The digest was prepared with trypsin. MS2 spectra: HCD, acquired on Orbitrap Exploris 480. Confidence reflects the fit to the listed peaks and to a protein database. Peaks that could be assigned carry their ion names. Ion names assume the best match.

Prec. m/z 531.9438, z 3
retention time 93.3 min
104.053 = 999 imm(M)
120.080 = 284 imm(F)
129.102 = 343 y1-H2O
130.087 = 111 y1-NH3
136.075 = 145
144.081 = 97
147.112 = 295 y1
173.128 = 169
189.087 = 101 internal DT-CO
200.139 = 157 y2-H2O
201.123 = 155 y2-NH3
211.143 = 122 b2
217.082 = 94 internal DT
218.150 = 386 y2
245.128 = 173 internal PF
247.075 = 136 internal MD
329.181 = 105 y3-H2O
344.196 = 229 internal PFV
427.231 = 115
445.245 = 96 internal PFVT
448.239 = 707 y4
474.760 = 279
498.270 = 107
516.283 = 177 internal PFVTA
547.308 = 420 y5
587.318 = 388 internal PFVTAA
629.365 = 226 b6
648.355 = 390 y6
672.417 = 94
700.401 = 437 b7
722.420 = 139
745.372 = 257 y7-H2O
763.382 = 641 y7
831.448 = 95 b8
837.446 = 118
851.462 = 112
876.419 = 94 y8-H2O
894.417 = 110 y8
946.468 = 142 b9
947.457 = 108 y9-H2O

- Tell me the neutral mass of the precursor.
  It is 1592.810 Da, since (m/z − 1.00728) × 3 gives that value.

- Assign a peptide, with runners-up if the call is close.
  IPFVTAAMDTVTEAK (confidence 0.99)